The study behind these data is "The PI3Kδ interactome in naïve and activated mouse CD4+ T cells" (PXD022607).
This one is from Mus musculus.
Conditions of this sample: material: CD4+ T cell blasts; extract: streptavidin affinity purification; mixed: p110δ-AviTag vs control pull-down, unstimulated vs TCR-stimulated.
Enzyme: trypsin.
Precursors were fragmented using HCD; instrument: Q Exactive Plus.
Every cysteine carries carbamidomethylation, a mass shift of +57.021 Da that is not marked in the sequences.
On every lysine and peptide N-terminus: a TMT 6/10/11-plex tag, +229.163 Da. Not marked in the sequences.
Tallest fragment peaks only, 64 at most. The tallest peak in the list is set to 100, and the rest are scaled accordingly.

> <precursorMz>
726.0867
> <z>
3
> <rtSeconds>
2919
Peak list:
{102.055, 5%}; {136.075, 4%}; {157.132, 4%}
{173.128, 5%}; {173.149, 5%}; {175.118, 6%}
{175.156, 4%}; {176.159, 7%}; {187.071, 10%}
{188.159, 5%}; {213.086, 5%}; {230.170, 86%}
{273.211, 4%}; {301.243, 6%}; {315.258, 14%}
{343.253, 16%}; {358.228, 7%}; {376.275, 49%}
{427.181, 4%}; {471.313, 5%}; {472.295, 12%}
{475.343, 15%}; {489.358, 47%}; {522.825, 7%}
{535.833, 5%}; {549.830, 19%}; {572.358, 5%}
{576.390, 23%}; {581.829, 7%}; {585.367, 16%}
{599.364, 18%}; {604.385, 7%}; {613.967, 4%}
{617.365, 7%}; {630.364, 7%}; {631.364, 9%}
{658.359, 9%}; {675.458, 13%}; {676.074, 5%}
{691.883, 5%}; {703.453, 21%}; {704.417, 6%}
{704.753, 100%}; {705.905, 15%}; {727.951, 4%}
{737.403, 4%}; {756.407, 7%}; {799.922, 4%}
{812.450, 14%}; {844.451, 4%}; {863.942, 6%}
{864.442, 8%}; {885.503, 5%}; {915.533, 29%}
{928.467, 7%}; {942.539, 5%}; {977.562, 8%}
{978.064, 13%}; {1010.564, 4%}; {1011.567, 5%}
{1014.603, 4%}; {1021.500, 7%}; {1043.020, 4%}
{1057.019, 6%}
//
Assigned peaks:
| m/z | ion |
|---|---|
| 376.28 | y1 +K |
| 489.36 | y2 +I |
| 604.39 | y3 +D |
| 703.45 | y4 +V |
| 915.53 | y6 +PD |
| 1014.60 | y7 +V |
| 343.25 | b1 +I |
| 472.30 | b2 +E |
| 658.36 | b4 +GE |
| 581.83 | b6++ +M[+15.9949]K |
| 631.36 | b7++ +V |
| 737.40 | b9++ +PD |
| 844.45 | b11++ +VD |
| 315.26 | a1 |
| 630.36 | a4 |
| 704.75 | precursor-CH4SO+++ |
| 427.18 | internal PDVD |
| 102.06 | imm E |
| 230.17 | tag ion |
Plausible peptides:
1. IEGEM[+15.9949]KVPDVDIK: 0.99
Modified residues: oxidation on M5
Molecular formula: C88[13C]12H169N18[15N]3O29S
Mass error: -2.1 ppm
Share of listed intensity explained: 56%
Backbone bonds with an ion: 9 of 12
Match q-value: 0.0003
From protein: AHNAK nucleoprotein (Ahnak, E9Q616)
Organism: Mus musculus
Order not shown by the fragments: G3-E4, M5-K6, P8-D9